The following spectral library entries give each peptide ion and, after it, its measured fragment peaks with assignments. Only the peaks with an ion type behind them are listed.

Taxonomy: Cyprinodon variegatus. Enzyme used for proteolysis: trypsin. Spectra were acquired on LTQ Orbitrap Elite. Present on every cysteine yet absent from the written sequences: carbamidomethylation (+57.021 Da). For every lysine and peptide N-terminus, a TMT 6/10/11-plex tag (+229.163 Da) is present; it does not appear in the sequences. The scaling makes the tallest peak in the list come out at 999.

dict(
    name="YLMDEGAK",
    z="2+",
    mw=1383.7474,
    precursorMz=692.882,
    mz=[136.076, 230.170, 360.159, 365.239, 376.276, 393.233, 447.312, 478.323, 504.334, 506.317, 609.362, 615.365, 633.377, 637.358, 748.403, 752.385, 853.432, 879.445, 881.426, 938.446, 981.488, 992.528, 1009.482, 1384.754],
    h=[36, 999, 15, 254, 195, 438, 46, 93, 172, 215, 26, 34, 174, 83, 99, 272, 49, 120, 69, 78, 50, 74, 49, 168],
    ion=["imm(Y)", "whole tag", "internal-LMD", "a1", "y1", "b1", "y2", "a2", "y3", "b2", "a3", "y4-H2O", "y4", "b3", "y5", "b4", "a5", "y6", "b5", "b6", "a7", "y7", "b7", "prec"]
)
Estimated confidence: secure

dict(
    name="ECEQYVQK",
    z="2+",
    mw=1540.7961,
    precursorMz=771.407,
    mz=[101.071, 136.076, 230.170, 331.219, 359.213, 376.276, 418.139, 487.308, 491.248, 504.334, 519.243, 581.202, 603.403, 620.292, 648.286, 748.349, 766.468, 776.344, 894.519, 911.411, 939.407, 1010.475, 1038.473, 1166.535, 1541.802],
    h=[31, 59, 999, 184, 268, 274, 119, 43, 172, 326, 232, 47, 261, 177, 361, 388, 145, 630, 61, 314, 495, 87, 199, 66, 292],
    ion=["imm(Q)", "imm(Y)", "whole tag", "a1", "b1", "y1", "internal-CEQ", "y2-NH3", "a2", "y2", "b2", "internal-CEQY", "y3", "a3", "b3", "a4", "y4", "b4", "y5", "a5", "b5", "a6", "b6", "b7", "prec"]
)
Estimated confidence: secure

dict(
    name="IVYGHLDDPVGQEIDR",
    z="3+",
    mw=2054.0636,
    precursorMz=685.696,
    mz=[110.071, 136.076, 167.093, 175.119, 195.088, 230.170, 290.147, 315.131, 315.259, 343.255, 400.237, 414.329, 442.322, 605.389, 662.407, 717.351, 816.426, 913.474, 1142.605],
    h=[903, 125, 65, 221, 53, 496, 60, 105, 120, 220, 53, 86, 285, 270, 999, 302, 89, 733, 242],
    ion=["imm(H)", "imm(Y)", "internal-GH-CO", "y1", "internal-GH", "whole tag", "y2", "internal-GQE", "a1", "b1", "b5²⁺", "a2", "b2", "b3", "b4", "y6", "y7", "y8", "b8"]
)
Estimated confidence: secure

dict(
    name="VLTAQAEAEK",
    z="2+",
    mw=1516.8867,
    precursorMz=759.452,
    mz=[230.170, 301.244, 329.239, 376.276, 442.323, 505.317, 515.374, 525.358, 543.370, 576.355, 586.413, 614.407, 705.395, 714.469, 742.464, 776.435, 813.500, 942.550, 975.523, 1013.577, 1076.571, 1189.652],
    h=[999, 301, 370, 156, 216, 96, 29, 25, 167, 125, 27, 116, 67, 53, 106, 138, 73, 114, 62, 53, 105, 96],
    ion=["whole tag", "a1", "b1", "y1", "b2", "y2", "a3", "b3-H2O", "b3", "y3", "a4", "b4", "y4", "a5", "b5", "y5", "b6", "b7", "y7", "b8", "y8", "y9"]
)
Estimated confidence: secure

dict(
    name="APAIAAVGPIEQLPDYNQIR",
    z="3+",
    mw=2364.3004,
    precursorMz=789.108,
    mz=[175.119, 230.170, 268.165, 273.213, 301.208, 340.186, 469.298, 554.386, 582.381, 618.250, 653.418, 693.369, 724.455, 823.522, 880.544, 905.448, 1018.530, 1146.585, 1275.623, 1485.755],
    h=[176, 597, 89, 86, 256, 74, 271, 151, 479, 127, 902, 565, 990, 395, 477, 999, 154, 75, 221, 90],
    ion=["y1", "whole tag", "internal-GPI", "a1", "b1", "internal-PIE", "b3", "a4", "b4", "internal-PDYNQ", "b5", "y5", "b6", "b7", "b8", "y7", "y8", "y9", "y10", "y12"]
)
Estimated confidence: secure